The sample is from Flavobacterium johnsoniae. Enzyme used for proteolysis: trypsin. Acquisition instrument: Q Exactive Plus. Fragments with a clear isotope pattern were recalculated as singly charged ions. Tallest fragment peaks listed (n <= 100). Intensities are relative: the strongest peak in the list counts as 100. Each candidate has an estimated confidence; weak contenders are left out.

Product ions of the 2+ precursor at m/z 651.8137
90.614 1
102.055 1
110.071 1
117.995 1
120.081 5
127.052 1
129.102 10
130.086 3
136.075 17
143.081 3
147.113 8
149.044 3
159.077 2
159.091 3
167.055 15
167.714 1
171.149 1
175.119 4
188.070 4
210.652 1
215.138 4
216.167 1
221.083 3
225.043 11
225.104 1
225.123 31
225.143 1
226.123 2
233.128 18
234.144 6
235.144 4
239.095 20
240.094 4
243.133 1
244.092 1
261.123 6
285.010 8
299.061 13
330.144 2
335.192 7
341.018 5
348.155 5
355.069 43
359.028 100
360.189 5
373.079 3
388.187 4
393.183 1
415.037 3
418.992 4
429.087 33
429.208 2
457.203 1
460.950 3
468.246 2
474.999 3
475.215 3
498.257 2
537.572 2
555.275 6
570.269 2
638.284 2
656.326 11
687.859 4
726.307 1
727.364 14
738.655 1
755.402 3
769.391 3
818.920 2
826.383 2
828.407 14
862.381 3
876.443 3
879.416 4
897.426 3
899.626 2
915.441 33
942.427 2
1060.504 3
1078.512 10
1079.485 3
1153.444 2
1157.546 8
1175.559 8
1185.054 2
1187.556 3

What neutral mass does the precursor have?
Evaluating 2 × (m/z − 1.00728) gives 1301.613 Da.

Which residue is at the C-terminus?
Lysine, written K.

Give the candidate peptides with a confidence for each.
- [Formyl]-VPYSTATGYTSK 0.85

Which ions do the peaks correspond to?
y1-H2O = 129.102 | y1-NH3 = 130.086 | imm. Y = 136.075 | y1 = 147.113 | b2 = 225.123 | y2 = 234.144 | int PYS-H2O = 330.144 | y3 = 335.192 | int PYS = 348.155 | a3 = 360.189 | b3 = 388.187 | b4-H2O = 457.203 | b4 = 475.215 | y4 = 498.257 | y5 = 555.275 | y6 = 656.326 | y7 = 727.364 | y8 = 828.407 | y9-H2O = 897.426 | y9 = 915.441 | y10-H2O = 1060.504 | y10 = 1078.512 | y11-H2O = 1157.546 | y11 = 1175.559

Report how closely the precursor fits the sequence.
Taking 651.8143 as the calculated m/z, the error equals -0.8 ppm.

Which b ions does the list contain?
b2, b3 and b4.